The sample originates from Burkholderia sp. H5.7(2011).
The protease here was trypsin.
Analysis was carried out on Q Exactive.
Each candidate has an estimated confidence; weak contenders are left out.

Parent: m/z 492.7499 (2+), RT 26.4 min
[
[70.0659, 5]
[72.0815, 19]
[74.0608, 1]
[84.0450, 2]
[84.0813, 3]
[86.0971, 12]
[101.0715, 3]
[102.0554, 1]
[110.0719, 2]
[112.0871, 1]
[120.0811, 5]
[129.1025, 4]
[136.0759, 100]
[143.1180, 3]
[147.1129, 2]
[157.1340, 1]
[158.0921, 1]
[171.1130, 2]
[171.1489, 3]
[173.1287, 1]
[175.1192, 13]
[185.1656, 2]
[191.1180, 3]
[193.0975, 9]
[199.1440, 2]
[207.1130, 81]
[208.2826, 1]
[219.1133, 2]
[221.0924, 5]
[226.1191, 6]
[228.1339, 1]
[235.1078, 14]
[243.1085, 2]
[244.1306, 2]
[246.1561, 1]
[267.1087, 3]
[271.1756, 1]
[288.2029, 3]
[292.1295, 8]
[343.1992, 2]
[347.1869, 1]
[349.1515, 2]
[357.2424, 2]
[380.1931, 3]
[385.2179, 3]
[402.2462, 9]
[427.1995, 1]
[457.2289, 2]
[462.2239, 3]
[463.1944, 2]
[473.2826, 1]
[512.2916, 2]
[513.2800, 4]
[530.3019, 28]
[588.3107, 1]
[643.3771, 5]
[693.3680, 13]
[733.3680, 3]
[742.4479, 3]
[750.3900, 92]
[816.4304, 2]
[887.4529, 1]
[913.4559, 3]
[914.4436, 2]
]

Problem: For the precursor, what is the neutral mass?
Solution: Multiplying (m/z − 1.00728) by 2 gives a neutral mass of 983.485 Da.

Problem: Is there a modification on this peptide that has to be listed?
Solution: None to report.

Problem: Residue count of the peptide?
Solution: The peptide is 8 residues long.

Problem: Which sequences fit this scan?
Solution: AYGYQNIR
ID confidence: 99%

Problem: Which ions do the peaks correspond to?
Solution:
84.0450 → imm(Q-NH3)
86.0971 → imm(L/I)
101.0715 → imm(Q)
112.0871 → imm(R-NH3)
136.0759 → imm(Y)
158.0921 → y1-NH3
175.1192 → y1
193.0975 → internal YG-CO
207.1130 → a2
221.0924 → internal YG
228.1339 → internal NI
235.1078 → b2
243.1085 → internal QN
271.1756 → y2-NH3
288.2029 → y2
292.1295 → b3
347.1869 → y5 2+
349.1515 → internal GYQ
385.2179 → y3-NH3
402.2462 → y3
457.2289 → y7 2+
463.1944 → internal GYQN
512.2916 → y4-H2O
513.2800 → y4-NH3
530.3019 → y4
693.3680 → y5
733.3680 → y6-NH3
750.3900 → y6
913.4559 → y7
Likely co-fragmented peptide: GSVVLPAGTGK, charge 2, m/z 493.29; its peaks: y1 147.1129, b3 244.1306, b4 343.1992, y7 643.3771, y8 742.4479